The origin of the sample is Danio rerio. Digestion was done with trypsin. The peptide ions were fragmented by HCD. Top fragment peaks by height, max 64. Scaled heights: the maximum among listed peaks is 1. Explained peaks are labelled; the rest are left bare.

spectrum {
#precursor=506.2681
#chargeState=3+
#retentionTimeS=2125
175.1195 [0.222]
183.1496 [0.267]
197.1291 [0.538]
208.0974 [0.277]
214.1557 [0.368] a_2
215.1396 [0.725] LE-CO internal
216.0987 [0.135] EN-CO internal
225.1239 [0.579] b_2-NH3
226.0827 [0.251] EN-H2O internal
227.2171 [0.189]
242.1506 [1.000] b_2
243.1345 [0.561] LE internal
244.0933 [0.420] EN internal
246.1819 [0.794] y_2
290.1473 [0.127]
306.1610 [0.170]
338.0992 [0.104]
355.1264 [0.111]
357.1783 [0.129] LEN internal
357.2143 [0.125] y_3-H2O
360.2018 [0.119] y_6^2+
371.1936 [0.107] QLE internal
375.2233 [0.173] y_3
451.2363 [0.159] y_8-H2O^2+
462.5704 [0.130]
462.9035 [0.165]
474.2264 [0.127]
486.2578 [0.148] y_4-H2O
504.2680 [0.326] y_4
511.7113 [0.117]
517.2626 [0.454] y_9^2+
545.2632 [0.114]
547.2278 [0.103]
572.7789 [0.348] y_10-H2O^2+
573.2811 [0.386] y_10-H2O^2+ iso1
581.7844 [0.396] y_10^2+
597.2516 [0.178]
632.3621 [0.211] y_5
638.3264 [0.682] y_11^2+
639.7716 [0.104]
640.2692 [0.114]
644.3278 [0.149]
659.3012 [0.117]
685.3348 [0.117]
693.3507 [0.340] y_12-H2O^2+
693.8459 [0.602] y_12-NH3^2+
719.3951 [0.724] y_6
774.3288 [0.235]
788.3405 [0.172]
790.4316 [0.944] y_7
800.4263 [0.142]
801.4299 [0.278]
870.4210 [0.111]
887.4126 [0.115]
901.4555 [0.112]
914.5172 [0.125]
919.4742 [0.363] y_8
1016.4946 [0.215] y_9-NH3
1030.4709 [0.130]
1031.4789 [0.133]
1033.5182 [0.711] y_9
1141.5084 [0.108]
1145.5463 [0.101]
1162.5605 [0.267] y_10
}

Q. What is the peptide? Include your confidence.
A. LQLENEASKEEVK [99%]

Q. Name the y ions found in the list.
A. y2, y3, y4, y5, y6, y7, y8, y9, y10 and y11.